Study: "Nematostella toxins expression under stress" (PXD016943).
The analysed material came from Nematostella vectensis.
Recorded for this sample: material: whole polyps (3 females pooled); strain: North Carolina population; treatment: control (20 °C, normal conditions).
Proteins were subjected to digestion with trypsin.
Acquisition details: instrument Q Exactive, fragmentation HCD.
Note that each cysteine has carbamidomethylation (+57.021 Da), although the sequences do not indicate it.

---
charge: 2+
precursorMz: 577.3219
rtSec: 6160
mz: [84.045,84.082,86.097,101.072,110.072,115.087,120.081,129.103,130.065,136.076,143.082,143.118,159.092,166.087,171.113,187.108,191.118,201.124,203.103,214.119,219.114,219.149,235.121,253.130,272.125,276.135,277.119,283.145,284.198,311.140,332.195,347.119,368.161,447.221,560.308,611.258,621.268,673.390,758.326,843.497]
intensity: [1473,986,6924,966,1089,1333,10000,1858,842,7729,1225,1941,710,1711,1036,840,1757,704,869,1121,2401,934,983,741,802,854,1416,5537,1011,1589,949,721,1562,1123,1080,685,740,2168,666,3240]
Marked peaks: [(332.195, "y3"), (447.221, "y4"), (560.308, "y5"), (673.390, "y6"), (843.497, "y8"), (311.140, "b2"), (368.161, "b3"), (129.103, "y1-H2O"), (187.108, "y2-NH3"), (283.145, "a2"), (143.118, "int(GI-CO)"), (171.113, "int(GI)"), (284.198, "int(GIL)"), (84.045, "Q-NH3 immonium"), (84.082, "K-NH3 immonium"), (86.097, "L/I immonium"), (101.072, "Q immonium"), (120.081, "F immonium"), (136.076, "Y immonium")]
Putative peptide: YFGILLDQGK (confidence 0.99)
Mods: none
Elemental formula: C55H84N12O15
Calculated monoisotopic mass: 1152.6179 Da
Precursor mass error: +9.8 ppm
Cleavages seen: 6 of 9
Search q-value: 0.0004
Taxon: Nematostella vectensis
Precursor neutral mass: 1152.629 Da
Termini: one end was not made by the enzyme
Order taken from the database: Y1-F2, Q8-K10